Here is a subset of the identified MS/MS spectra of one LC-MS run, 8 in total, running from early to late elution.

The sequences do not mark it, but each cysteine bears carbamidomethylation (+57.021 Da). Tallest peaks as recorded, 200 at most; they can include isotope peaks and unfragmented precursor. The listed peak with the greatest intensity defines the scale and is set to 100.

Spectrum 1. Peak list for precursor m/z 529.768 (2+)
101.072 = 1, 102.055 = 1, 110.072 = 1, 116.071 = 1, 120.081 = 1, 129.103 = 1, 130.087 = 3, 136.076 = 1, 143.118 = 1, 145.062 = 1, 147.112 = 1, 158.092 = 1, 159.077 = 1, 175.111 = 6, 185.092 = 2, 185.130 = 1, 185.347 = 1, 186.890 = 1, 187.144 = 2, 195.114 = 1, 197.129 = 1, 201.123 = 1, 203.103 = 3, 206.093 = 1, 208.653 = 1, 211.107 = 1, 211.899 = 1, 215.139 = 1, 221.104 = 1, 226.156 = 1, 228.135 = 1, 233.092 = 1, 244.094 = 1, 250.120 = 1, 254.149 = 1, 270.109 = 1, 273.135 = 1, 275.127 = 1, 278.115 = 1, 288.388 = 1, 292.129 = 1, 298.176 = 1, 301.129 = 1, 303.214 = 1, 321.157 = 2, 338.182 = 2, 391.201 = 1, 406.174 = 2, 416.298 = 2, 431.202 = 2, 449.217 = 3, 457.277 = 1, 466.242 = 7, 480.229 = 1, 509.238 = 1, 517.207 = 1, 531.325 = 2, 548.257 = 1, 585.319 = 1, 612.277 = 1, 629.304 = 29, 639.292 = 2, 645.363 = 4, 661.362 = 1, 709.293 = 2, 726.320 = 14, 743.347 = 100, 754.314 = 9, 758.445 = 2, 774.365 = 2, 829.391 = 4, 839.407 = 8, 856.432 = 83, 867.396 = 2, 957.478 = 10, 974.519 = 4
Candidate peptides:
- TTINYQYR, probability 99%
Modifications: none; Calculated mass: 1057.5193 Da; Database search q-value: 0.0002; Observed mass: 1057.521 Da
Interpreted peaks:
ion	m/z
y2	338.182
y3	466.242
y4	629.304
y5	743.347
y6	856.432
y7	957.478
b2	203.103
y1-NH3	158.092
y2-NH3	321.157
y3-NH3	449.217
y4-NH3	612.277
y5-NH3	726.320
y6-NH3	839.407
b2-H2O	185.092
b3-H2O	298.176
b7-NH3	867.396
internal-TI-CO	187.144
internal-TI-H2O	197.129
internal-TI	215.139
internal-IN	228.135
internal-NY-CO	250.120
internal-NY	278.115
internal-YQ	292.129
internal-INY	391.201
internal-NYQ	406.174
immonium Q	101.072
immonium Y	136.076

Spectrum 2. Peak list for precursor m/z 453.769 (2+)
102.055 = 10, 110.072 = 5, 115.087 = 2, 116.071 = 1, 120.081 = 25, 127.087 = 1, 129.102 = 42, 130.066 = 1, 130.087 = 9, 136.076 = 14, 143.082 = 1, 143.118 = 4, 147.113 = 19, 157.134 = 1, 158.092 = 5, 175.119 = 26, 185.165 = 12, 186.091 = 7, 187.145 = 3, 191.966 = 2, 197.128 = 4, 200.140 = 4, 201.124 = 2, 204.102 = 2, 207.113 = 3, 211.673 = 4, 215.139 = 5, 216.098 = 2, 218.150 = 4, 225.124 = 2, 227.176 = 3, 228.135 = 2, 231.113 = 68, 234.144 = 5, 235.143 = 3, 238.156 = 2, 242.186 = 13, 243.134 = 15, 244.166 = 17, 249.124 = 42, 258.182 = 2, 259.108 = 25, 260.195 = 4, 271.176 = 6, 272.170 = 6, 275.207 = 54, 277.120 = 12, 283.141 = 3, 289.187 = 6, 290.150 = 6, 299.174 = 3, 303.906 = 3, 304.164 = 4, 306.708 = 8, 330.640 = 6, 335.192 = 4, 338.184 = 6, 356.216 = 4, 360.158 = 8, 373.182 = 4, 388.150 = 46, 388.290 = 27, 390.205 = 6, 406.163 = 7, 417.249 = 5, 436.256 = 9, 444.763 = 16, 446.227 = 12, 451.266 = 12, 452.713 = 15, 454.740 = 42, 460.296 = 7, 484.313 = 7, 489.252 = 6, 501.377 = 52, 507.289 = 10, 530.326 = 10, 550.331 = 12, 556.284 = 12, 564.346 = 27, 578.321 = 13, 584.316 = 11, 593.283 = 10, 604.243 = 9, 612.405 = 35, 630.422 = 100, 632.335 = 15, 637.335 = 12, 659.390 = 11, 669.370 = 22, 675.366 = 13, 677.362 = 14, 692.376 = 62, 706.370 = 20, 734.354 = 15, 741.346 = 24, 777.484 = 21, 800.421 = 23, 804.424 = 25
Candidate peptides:
- EFELIKK, probability 99%
Modifications: none; Calculated mass: 905.5222 Da; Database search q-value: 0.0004; Observed mass: 905.523 Da
Interpreted peaks:
ion	m/z
y1	147.113
y2	275.207
y3	388.290
y4	501.377
y5	630.422
y6	777.484
b2	277.120
b3	406.163
b5	632.335
y1-H2O	129.102
y1-NH3	130.087
y2-NH3	258.182
y5-H2O	612.405
y5-H2O²⁺	306.708
b2-H2O	259.108
b3-H2O	388.150
a1	102.055
a2	249.124
precursor-H2O²⁺	444.763
internal-EL-CO	215.139
internal-EL-H2O	225.124
internal-LI	227.176
internal-IK	242.186
internal-EL	243.134
internal-ELI	356.216
internal-FEL	390.205
internal-ELIK	484.313
immonium F	120.081

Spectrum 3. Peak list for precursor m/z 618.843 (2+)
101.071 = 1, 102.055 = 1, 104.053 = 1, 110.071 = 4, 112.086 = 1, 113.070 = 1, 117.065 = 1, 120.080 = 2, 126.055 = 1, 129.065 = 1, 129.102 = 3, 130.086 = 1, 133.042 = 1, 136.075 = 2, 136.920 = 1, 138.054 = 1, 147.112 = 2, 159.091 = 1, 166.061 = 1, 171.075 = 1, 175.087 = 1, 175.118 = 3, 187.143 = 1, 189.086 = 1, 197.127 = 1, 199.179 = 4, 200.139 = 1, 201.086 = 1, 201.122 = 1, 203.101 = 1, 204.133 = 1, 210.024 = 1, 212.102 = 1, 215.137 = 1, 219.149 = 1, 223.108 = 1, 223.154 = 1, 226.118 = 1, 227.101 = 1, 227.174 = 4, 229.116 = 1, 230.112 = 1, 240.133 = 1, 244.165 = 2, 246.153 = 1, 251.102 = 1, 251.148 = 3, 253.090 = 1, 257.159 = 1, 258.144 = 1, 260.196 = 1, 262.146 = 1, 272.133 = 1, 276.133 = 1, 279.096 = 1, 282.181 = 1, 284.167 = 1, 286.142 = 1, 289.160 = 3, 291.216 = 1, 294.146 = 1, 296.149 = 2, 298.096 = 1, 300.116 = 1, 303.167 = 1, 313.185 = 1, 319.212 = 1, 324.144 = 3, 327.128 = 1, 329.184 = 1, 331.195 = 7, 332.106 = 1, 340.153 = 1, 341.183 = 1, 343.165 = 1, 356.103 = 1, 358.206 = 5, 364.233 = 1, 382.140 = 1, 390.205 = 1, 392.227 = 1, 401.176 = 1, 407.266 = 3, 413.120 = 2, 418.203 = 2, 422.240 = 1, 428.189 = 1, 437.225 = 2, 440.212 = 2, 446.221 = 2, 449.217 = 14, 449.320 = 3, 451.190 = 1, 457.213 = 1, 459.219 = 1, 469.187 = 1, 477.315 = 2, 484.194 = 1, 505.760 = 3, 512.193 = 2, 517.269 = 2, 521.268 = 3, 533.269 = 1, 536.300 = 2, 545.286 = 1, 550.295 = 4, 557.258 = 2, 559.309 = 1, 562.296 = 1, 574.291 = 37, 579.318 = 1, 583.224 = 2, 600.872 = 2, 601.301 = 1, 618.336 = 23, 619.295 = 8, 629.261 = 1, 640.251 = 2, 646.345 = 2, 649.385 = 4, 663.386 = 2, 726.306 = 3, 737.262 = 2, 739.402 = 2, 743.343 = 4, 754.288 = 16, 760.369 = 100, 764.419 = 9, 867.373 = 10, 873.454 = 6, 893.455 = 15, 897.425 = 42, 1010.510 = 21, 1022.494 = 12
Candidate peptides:
- LLLHWGVEGGR, probability 99%
Modifications: none; Calculated mass: 1235.6775 Da; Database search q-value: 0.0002; Observed mass: 1235.671 Da
Interpreted peaks:
ion	m/z
y1	175.118
y3	289.160
y4	418.203
y5	517.269
y6	574.291
y7	760.369
y8	897.425
y8²⁺	449.217
y9	1010.510
y9²⁺	505.760
y10²⁺	562.296
b2	227.174
b4	477.315
b5	663.386
y3-NH3	272.133
y4-NH3	401.176
y7-NH3	743.343
y8-H2O²⁺	440.212
a2	199.179
a4	449.320
internal-VE-CO	201.122
internal-LH-CO	223.154
internal-VE	229.116
internal-LH	251.148
internal-HW-CO	296.149
internal-HW	324.144
internal-LLH	364.233
internal-LHW	437.225
immonium E	102.055
immonium H	110.071
immonium R-NH3	112.086
immonium W	159.091

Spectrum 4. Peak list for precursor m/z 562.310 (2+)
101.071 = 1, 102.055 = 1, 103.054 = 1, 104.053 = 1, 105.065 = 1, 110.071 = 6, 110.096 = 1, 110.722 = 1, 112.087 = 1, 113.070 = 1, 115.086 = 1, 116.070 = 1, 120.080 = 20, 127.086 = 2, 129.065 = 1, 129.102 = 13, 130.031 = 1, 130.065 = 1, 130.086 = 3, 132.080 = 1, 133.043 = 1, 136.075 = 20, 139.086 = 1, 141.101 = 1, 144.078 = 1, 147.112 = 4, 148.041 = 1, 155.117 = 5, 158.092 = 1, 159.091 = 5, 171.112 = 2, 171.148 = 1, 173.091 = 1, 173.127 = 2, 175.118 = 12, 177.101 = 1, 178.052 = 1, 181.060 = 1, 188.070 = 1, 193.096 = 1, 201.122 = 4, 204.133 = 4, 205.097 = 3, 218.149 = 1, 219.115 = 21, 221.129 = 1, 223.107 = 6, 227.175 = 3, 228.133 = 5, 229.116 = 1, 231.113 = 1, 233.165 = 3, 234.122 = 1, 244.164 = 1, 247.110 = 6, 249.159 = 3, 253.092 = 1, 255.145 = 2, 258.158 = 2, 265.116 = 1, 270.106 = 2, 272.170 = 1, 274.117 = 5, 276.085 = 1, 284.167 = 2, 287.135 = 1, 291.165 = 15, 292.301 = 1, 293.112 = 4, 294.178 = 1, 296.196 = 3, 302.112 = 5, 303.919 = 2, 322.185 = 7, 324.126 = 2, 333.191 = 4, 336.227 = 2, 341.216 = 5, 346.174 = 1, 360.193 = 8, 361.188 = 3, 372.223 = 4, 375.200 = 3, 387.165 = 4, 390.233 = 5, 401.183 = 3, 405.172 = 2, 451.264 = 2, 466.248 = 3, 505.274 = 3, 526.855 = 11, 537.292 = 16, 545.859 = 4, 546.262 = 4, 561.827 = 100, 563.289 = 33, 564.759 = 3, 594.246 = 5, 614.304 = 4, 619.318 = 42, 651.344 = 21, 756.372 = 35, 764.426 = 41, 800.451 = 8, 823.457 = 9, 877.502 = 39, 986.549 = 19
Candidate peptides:
- M[Oxidation]VLLNFVSGK, probability 99%
Modifications: oxidation on M1; Calculated mass: 1122.6107 Da; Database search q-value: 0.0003; Observed mass: 1122.605 Da
Interpreted peaks:
ion	m/z
y1	147.112
y2	204.133
y3	291.165
y4	390.233
y6	651.344
y7	764.426
y8	877.502
b2	247.110
b3	360.193
y1-H2O	129.102
y1-NH3	130.086
y4-H2O	372.223
b3-CH4SO	296.196
a2	219.115
internal-LLN	341.216
internal-NFV	361.188
internal-LNF	375.200
immonium M	104.053
immonium F	120.080

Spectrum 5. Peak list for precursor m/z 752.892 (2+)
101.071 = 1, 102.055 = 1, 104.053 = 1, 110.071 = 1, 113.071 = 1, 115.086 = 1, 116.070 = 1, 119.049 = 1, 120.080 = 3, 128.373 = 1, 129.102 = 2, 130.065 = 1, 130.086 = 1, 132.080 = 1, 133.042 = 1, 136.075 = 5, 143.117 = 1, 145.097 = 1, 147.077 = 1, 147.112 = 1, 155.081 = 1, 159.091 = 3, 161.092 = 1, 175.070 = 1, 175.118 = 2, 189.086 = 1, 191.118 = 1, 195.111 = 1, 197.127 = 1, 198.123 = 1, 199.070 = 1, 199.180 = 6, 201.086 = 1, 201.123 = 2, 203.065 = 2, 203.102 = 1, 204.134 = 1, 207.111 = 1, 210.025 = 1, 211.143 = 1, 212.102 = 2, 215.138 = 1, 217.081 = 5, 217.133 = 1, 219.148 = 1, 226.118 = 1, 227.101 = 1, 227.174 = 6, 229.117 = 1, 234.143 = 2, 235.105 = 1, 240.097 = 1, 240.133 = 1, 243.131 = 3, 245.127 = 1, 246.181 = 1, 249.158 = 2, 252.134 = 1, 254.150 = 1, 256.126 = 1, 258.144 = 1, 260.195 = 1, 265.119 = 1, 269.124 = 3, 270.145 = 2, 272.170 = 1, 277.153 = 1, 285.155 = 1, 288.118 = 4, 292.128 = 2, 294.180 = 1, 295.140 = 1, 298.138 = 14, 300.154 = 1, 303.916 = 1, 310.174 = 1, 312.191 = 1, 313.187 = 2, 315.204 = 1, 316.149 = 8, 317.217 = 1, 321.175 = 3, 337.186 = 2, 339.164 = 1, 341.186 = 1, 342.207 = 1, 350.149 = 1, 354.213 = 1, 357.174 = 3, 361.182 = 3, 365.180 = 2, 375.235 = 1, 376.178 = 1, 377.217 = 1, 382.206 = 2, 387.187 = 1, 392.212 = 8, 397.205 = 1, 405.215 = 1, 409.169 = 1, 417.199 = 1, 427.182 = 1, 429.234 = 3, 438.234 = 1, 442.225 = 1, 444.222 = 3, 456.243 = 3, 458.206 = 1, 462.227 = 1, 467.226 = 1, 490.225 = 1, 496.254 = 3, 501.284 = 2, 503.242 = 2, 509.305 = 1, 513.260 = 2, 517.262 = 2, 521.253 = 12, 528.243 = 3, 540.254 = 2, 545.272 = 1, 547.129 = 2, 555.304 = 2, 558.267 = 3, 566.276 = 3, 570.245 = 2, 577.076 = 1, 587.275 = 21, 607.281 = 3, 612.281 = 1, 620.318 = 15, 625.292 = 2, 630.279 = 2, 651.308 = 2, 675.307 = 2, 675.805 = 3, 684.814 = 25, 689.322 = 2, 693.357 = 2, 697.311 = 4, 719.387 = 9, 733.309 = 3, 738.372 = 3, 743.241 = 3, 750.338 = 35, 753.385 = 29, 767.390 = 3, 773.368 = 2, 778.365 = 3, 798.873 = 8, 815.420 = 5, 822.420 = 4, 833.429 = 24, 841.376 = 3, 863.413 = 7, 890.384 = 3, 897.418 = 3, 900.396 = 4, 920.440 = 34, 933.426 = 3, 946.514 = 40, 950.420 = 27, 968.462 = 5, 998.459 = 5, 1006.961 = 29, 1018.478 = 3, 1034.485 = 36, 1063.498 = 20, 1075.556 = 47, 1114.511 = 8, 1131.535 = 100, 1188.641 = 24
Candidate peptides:
- LLFPNGIYPEGER, probability 99%
Modifications: none; Calculated mass: 1503.7722 Da; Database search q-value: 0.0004; Observed mass: 1503.769 Da
Interpreted peaks:
ion	m/z
y1	175.118
y3	361.182
y4	490.225
y5	587.275
y6	750.338
y7	863.413
y8	920.440
y9	1034.485
y10	1131.535
y10²⁺	566.276
b2	227.174
y5-NH3	570.245
y6-NH3	733.309
y10-NH3	1114.511
a2	199.180
internal-PNG	269.124
internal-NGI	285.155
internal-PNGI	382.206
internal-PNGIY	545.272
immonium E	102.055
immonium F	120.080
immonium Y	136.075
Further peaks fit a co-eluting peptide: DSLLELNVVEASSK (2+), giving y1 147.112, b2 203.065, y2 234.143, b3 316.149, y3 321.175, y4 392.212, b4 429.234, y5 521.253, y6 620.318, y7 719.387, y8 833.429, y9 946.514, y10 1075.556, y11 1188.641

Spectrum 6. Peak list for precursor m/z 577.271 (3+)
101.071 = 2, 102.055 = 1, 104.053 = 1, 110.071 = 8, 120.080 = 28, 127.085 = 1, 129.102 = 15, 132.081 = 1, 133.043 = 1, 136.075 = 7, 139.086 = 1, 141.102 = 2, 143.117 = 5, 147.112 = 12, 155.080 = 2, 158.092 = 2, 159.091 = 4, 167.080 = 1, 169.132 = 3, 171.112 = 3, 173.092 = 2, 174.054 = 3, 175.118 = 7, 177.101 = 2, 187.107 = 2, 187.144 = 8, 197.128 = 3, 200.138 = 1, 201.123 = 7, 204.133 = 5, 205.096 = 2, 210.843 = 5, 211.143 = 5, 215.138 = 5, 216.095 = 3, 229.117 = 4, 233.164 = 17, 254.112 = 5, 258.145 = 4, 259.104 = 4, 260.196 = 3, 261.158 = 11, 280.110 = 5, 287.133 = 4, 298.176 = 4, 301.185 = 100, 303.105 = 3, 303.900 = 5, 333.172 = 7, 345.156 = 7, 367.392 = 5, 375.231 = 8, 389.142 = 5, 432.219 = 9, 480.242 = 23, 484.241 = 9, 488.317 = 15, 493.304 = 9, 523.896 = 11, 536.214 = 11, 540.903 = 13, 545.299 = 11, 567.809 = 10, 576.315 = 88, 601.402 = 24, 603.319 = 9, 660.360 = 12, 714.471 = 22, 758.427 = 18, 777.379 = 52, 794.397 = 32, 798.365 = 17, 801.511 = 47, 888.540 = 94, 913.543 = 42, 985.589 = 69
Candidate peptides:
- LDCFLDTATNVFGEK, probability 99%
Modifications: only the fixed ones; Calculated mass: 1728.8029 Da; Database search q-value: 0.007; Observed mass: 1728.791 Da
Interpreted peaks:
ion	m/z
y1	147.112
y3	333.172
y4	480.242
y7	794.397
b2	229.117
b3	389.142
b4	536.214
y1-H2O	129.102
y2-H2O	258.145
y7-NH3	777.379
a2	201.123
internal-ATN	287.133
immonium E	102.055
immonium F	120.080
immonium C(cam)	133.043

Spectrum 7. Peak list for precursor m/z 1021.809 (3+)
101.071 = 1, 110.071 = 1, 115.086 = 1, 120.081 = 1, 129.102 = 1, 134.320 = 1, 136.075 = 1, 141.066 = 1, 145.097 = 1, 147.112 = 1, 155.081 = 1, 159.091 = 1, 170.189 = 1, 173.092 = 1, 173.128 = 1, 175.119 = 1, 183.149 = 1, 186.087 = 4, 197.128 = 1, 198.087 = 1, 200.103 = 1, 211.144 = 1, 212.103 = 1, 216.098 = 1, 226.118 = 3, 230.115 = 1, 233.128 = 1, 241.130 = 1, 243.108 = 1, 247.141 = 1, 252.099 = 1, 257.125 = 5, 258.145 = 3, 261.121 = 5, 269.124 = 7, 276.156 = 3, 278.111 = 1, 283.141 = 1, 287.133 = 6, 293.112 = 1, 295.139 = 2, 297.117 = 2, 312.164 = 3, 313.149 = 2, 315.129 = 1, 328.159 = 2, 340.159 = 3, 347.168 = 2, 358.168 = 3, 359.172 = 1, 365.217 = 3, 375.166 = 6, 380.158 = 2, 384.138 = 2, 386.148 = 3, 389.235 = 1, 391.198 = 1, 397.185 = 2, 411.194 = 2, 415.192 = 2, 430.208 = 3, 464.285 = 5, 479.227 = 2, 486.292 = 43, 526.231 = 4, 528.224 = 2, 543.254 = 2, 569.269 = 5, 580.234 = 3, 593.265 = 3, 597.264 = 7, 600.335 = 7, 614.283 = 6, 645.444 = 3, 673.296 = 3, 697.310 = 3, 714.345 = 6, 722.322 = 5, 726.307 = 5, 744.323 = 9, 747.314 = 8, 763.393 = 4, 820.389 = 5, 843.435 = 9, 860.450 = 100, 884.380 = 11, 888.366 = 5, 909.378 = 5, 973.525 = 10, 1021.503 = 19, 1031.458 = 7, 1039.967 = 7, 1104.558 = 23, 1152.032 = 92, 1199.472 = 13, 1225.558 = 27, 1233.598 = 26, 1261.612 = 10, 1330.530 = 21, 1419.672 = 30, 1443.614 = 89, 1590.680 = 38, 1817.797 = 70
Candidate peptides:
- ANTAGQAFPQCVFDHWEMLPYNPLEK, probability 99%
Modifications: only the fixed ones; Calculated mass: 3062.4055 Da; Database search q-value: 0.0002; Observed mass: 3062.405 Da
Interpreted peaks:
ion	m/z
y1	147.112
y2	276.156
y3	389.235
y4	486.292
y5	600.335
y6	763.393
y7	860.450
y8	973.525
y9	1104.558
y10	1233.598
y11	1419.672
y18²⁺	1152.032
y19²⁺	1225.558
b2	186.087
b3	287.133
b4	358.168
b5	415.192
b6	543.254
b7	614.283
y1-H2O	129.102
y2-H2O	258.145
y7-NH3	843.435
b3-H2O	269.124
b4-H2O	340.159
b5-H2O	397.185
b6-NH3	526.231
b7-NH3	597.264
b8-NH3	744.323
internal-TA-CO	145.097
internal-TA-H2O	155.081
internal-TA	173.092
internal-LP-CO	183.149
internal-NT-H2O	198.087
internal-QA	200.103
internal-LP	211.144
internal-NP	212.103
internal-NT	216.098
internal-PQ	226.118
internal-PY-CO	233.128
internal-VF	247.141
internal-AGQ	257.125
internal-PY	261.121
internal-YN	278.111
internal-AGQA	328.159
internal-QAF	347.168
internal-PYN	375.166
internal-PQC	386.148
internal-PYNPLE	714.345
immonium Q	101.071
immonium H	110.071
immonium F	120.081
immonium Y	136.075
immonium W	159.091
b4+i	359.172

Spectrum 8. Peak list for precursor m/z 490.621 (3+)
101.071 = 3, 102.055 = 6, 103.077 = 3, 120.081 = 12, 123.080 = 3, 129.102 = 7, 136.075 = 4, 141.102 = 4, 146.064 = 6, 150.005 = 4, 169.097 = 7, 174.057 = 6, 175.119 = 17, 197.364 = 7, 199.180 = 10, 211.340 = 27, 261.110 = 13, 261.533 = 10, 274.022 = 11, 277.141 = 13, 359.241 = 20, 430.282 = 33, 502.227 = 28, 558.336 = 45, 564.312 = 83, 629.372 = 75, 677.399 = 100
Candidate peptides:
- LIPAFDALAQAALR, probability 90%
Modifications: none; Calculated mass: 1468.8402 Da; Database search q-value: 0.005; Observed mass: 1468.841 Da
Interpreted peaks:
ion	m/z
y1	175.119
y3	359.241
y4	430.282
y5	558.336
y6	629.372
a2	199.180
internal-PAFDA	502.227
immonium Q	101.071
immonium F	120.081

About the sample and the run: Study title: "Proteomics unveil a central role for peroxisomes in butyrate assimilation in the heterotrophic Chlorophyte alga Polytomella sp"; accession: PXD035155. Organism of origin: Polytomella sp. SAG 198.80. The study asks which metabolic pathways let the non-photosynthetic green alga Polytomella sp. assimilate butyrate, a volatile fatty acid found in dark fermentation effluents. Cells were grown on acetate or butyrate at 1 gC/L, sampled in exponential phase and compared by label-free quantitative proteomics, with three biological replicates per carbon source. Experimental condition: strain: SAG 198.80; material: cells; medium: HAP medium with acetate (1 gC/L); time: exponential growth phase. Enzymatic digestion was performed using trypsin. Analysis was carried out on Q Exactive HF.